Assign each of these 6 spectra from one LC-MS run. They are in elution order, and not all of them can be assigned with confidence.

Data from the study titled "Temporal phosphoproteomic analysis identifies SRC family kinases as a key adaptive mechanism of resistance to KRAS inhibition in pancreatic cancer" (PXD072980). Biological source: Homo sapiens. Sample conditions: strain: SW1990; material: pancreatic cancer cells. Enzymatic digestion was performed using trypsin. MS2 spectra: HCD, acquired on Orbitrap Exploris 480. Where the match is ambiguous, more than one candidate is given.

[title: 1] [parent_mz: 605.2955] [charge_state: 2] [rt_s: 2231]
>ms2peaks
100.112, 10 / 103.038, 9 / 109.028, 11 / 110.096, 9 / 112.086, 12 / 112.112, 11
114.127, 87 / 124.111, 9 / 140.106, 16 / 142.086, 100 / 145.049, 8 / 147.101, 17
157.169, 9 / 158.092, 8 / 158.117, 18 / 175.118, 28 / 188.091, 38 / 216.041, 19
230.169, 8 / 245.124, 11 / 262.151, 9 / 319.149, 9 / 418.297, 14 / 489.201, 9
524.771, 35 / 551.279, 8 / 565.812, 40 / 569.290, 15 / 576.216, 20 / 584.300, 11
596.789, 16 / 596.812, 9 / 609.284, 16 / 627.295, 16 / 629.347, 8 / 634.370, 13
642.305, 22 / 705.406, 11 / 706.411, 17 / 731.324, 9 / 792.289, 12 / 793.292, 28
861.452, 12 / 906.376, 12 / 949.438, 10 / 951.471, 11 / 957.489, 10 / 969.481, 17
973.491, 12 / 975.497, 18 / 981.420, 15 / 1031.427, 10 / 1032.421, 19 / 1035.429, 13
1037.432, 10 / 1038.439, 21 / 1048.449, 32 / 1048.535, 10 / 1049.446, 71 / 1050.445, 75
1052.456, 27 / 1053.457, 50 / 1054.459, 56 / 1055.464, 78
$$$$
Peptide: [+304.2071]-LSEAY[+79.9663]SR (90%)
Modifications: a TMTpro tag on the N-terminus and phosphorylation on Y5; Monoisotopic mass: 1208.5763 Da; Intensity explained: 11%; Protein's organism: Homo sapiens
Peak annotations: 112.086 (imm. R-NH3) | 158.092 (y(1)-NH3) | 175.118 (y(1)) | 216.041 (imm. Y(ph)) | 245.124 (y(2)-NH3) | 262.151 (y(2)) | 418.297 (b(1)) | 576.216 (y(4)) | 634.370 (b(3)) | 705.406 (b(4)) | 792.289 (y(6))

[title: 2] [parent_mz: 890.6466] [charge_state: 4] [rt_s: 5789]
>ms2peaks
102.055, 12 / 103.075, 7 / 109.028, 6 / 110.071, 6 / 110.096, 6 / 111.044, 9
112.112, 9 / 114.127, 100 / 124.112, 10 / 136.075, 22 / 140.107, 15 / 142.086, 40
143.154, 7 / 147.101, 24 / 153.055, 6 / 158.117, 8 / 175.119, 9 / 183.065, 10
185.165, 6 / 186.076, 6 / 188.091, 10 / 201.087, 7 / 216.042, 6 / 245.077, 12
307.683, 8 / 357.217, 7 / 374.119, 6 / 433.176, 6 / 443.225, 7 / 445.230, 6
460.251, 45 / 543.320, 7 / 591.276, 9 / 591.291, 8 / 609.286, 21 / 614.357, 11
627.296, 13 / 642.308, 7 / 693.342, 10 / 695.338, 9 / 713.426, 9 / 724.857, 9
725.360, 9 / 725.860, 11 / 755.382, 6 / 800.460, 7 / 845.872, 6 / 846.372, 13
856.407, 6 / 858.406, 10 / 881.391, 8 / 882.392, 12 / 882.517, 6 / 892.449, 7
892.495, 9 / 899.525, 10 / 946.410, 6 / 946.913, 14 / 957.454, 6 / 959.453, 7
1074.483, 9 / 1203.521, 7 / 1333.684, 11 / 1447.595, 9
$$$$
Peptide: [+304.2071]-THAVSVSETDDYAEIIDEEDTY[+79.9663]TMPSTR (55%); else [+304.2071]-THAVSVSETDDY[+79.9663]AEIIDEEDTYTMPSTR (30%); else another sequence or form (15%)
The peaks do not settle the modification site.
Protein's organism: Homo sapiens
Peak annotations for the first candidate: 102.055 (imm. E) | 110.071 (imm. H) | 136.075 (imm. Y) | 175.119 (y(1)) | 216.042 (imm. Y(ph)) | 307.683 (b(3)^2+) | 357.217 (b(4)^2+) | 374.119 (int(DEE)) | 443.225 (y(4)-NH3) | 460.251 (y(4)) | 543.320 (b(2)) | 591.291 (y(5)) | 614.357 (b(3)) | 713.426 (b(4)) | 800.460 (b(5)) | 899.525 (b(6))

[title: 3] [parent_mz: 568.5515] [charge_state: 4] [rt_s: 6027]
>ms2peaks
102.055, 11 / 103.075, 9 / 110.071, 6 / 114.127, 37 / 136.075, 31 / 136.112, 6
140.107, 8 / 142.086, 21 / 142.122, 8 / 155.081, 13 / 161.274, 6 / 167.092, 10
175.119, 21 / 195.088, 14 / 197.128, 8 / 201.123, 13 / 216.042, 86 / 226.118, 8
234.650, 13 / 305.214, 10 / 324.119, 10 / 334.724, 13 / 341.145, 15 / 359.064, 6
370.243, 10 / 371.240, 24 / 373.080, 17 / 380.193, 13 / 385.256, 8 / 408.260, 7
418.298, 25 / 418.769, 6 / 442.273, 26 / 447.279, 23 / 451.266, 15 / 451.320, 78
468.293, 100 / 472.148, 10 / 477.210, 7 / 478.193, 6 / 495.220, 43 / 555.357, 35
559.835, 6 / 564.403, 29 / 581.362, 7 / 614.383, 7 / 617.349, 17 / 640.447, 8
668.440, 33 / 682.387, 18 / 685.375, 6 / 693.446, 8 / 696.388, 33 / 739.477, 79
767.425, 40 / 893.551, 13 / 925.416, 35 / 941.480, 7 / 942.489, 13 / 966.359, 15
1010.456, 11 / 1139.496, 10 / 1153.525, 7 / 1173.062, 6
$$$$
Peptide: [+304.2071]-HLLAPGPQDIY[+79.9663]DVPPVR (99%)
Modifications: a TMTpro tag on the N-terminus and phosphorylation on Y11; Monoisotopic mass: 2270.1785 Da; Intensity explained: 60%; Protein's organism: Homo sapiens
Peak annotations: 110.071 (imm. H) | 136.075 (imm. Y) | 155.081 (int(PG)) | 175.119 (y(1)) | 197.128 (int(VP)) | 216.042 (imm. Y(ph)) | 226.118 (int(PQ)) | 234.650 (y(4)^2+) | 305.214 (cleaved tag) | 334.724 (b(3)^2+) | 341.145 (int(PQD)) | 359.064 (int(Y[+79.9663]D)) | 370.243 (b(4)^2+) | 371.240 (y(3)) | 380.193 (int(PGPQ)) | 418.769 (b(5)^2+) | 442.273 (b(1)) | 447.279 (b(6)^2+) | 451.266 (y(4)-NH3) | 468.293 (y(4)) | 472.148 (int(DIY[+79.9663])) | 495.220 (int(PGPQD)) | 555.357 (b(2)) | 559.835 (b(8)^2+) | 617.349 (b(9)^2+) | 640.447 (a(3)) | 668.440 (b(3)) | 682.387 (y(6)) | 739.477 (b(4)) | 893.551 (b(6)) | 925.416 (y(7)) | 1153.525 (y(9))

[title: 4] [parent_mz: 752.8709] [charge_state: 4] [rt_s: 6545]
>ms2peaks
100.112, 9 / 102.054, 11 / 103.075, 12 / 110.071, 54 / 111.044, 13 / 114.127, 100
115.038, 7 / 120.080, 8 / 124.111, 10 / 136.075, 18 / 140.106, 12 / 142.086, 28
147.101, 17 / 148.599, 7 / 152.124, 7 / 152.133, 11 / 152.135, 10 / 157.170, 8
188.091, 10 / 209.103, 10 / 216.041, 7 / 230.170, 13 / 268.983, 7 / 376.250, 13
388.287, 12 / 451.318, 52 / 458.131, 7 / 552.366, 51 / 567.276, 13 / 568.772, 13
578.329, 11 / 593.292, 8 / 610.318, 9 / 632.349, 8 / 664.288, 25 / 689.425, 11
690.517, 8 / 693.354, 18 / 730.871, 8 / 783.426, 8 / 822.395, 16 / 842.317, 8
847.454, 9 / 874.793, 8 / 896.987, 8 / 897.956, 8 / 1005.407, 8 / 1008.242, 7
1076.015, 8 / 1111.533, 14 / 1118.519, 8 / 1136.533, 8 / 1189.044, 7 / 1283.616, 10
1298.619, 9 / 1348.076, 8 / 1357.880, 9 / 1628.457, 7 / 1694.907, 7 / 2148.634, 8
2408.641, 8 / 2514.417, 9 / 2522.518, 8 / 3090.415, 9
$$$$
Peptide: [+304.2071]-AMADELS[+79.9663]EK[+304.2071]QVY[+79.9663]DAHTK[+304.2071] (99%)
Modifications: a TMTpro tag on the N-terminus, phosphorylation on S7, a TMTpro tag on K9, phosphorylation on Y12 and a TMTpro tag on K17; Monoisotopic mass: 3007.4585 Da; Intensity explained: 37%; Protein's organism: Homo sapiens
Peak annotations: 102.054 (imm. E) | 110.071 (imm. H) | 136.075 (imm. Y) | 216.041 (imm. Y(ph)) | 376.250 (b(1)) | 451.318 (y(1)) | 458.131 (int(VY[+79.9663]D)) | 552.366 (y(2)) | 578.329 (b(3)) | 689.425 (y(3)) | 693.354 (b(4)) | 783.426 (b(9)-H3PO4^2+) | 822.395 (b(5)) | 847.454 (b(10)-H3PO4^2+) | 896.987 (b(11)-H3PO4^2+) | 1076.015 (b(13)-H3PO4^2+) | 1111.533 (b(14)-H3PO4^2+) | 1118.519 (y(6))

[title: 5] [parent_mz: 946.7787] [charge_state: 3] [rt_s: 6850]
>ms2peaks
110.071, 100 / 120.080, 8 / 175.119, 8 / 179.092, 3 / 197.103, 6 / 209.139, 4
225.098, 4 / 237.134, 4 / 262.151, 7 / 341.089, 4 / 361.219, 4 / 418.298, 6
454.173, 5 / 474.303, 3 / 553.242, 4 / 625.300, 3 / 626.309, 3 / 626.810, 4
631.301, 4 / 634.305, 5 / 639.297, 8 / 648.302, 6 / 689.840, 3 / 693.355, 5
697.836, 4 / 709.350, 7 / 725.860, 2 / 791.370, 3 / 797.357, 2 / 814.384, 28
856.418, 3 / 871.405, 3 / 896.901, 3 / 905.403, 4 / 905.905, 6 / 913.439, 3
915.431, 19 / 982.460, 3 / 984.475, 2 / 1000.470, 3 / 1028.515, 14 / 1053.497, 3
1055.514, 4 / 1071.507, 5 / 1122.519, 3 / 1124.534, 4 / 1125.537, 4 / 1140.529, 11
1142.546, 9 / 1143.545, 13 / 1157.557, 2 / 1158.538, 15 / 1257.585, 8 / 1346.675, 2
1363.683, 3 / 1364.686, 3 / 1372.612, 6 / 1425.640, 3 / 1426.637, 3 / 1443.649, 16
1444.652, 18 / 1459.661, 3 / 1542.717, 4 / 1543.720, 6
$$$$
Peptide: [+304.2071]-GMGDHAFHTNARDALNVS[+79.9663]QAWR (85%); else another sequence or form (15%)
Modifications: a TMTpro tag on the N-terminus and phosphorylation on S18; Monoisotopic mass: 2837.3142 Da; Intensity explained: 38%; Protein's organism: Homo sapiens
Peak annotations: 110.071 (imm. H) | 120.080 (imm. F) | 175.119 (y(1)) | 1053.497 (y(8)) | 1124.534 (y(9)) | 1125.537 (y(9) iso1) | 1157.557 (b(8)) | 1372.612 (b(10)) | 1425.640 (b(11)-H2O) | 1426.637 (b(11)-NH3) | 1443.649 (b(11)) | 1444.652 (b(11) iso1)

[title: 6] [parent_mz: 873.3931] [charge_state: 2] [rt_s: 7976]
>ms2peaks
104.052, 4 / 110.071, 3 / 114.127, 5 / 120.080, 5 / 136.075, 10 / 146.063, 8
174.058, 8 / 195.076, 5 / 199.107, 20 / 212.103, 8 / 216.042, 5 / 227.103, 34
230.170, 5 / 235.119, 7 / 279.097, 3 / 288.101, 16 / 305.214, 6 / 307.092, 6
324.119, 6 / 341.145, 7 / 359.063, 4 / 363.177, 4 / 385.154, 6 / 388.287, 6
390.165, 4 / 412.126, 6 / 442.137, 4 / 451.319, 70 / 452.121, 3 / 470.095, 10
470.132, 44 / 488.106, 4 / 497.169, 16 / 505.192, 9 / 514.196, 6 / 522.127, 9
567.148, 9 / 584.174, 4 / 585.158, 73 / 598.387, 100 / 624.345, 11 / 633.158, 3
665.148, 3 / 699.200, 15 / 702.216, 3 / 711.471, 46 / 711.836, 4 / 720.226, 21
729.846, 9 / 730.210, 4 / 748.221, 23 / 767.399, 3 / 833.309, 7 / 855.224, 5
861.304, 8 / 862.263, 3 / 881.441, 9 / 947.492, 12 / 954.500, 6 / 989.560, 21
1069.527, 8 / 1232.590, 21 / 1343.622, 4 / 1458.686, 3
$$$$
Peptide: [+42.0106]-MNPEYDY[+79.9663]LFK[+304.2071] (85%); else [+42.0106]-MNPEY[+79.9663]DYLFK[+304.2071] (15%)
The peaks do not settle the modification site.
Modifications: acetylation on the N-terminus, phosphorylation on Y7 and a TMTpro tag on K10; Monoisotopic mass: 1744.7744 Da; Intensity explained: 60%
Peak annotations for the first candidate: 104.052 (imm. M) | 120.080 (imm. F) | 136.075 (imm. Y) | 146.063 (a(1)) | 174.058 (b(1)) | 199.107 (int(PE-CO)) | 212.103 (int(NP)) | 216.042 (imm. Y(ph)) | 227.103 (int(PE)) | 279.097 (int(YD)) | 288.101 (b(2)) | 305.214 (cleaved tag) | 341.145 (int(NPE)) | 359.063 (int(DY[+79.9663])) | 385.154 (b(3)) | 390.165 (int(PEY)) | 451.319 (y(1)) | 497.169 (b(4)-NH3) | 505.192 (int(PEYD)) | 514.196 (b(4)) | 522.127 (int(YDY[+79.9663])) | 598.387 (y(2)) | 711.471 (y(3)) | 729.846 (y(8)^2+) | 748.221 (int(PEYDY[+79.9663])) | 861.304 (int(PEYDY[+79.9663]L)) | 954.500 (y(4)) | 1069.527 (y(5)) | 1232.590 (y(6)) | 1343.622 (y(7)-H2O) | 1458.686 (y(8))